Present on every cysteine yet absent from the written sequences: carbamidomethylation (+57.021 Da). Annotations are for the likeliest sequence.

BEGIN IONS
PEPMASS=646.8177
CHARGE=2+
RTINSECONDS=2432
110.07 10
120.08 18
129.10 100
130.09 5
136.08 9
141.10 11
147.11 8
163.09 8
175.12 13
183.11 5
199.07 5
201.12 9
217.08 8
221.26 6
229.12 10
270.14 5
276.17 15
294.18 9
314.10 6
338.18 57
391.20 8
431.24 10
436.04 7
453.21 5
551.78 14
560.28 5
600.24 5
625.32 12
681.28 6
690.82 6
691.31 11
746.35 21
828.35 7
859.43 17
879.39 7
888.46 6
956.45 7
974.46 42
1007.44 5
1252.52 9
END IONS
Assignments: [(129.10, "y1-H2O"), (974.46, "y8"), (746.35, "y6"), (120.08, "imm. F"), (859.43, "y7"), (276.17, "y2-H2O"), (551.78, "y9 2+"), (431.24, "y3"), (110.07, "imm. H"), (294.18, "y2"), (147.11, "y1"), (163.09, "a1"), (956.45, "y8-H2O"), (130.09, "y1-NH3"), (560.28, "y4")]
Top hit: [Carbamyl]-FKDLGEEHFK (0.85)
Formula: C59H85N15O18 | Calculated mass: 1291.6197 Da | Explained intensity: 55% | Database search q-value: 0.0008 | Protein: Albumin (ALB, P02769) | Taxon: Bos taurus | Precursor neutral mass: 1291.621 Da | Stretches of unproven order: G5-E6

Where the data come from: Organism: Homo sapiens. Conditions of this sample: material: skin epidermis. Digest: trypsin. Acquisition details: instrument Q Exactive, fragmentation HCD.